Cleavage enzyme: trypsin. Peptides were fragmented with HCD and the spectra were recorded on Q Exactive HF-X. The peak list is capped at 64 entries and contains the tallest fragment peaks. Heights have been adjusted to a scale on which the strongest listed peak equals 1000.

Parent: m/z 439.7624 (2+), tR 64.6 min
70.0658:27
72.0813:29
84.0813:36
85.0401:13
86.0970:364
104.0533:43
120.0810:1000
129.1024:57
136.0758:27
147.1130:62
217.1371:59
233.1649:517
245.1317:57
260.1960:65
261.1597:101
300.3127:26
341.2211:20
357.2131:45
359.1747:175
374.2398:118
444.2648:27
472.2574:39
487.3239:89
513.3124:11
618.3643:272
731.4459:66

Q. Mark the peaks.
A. 147.1130 -> y1; 260.1960 -> y2; 374.2398 -> y3; 487.3239 -> y4; 618.3643 -> y5; 731.4459 -> y6; 261.1597 -> b2; 129.1024 -> y1-H2O; 357.2131 -> y3-NH3; 233.1649 -> a2; 217.1371 -> internal LM-CO; 245.1317 -> internal LM; 341.2211 -> internal INL; 359.1747 -> internal MIN; 472.2574 -> internal LMIN; 84.0813 -> immonium K-NH3; 86.0970 -> immonium L/I; 104.0533 -> immonium M; 120.0810 -> immonium F

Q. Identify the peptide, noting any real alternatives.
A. FLMINLK [near certain, 99%]

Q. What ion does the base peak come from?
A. The annotation at m/z 120.0810 is immonium F, which stands for the immonium ion of phenylalanine.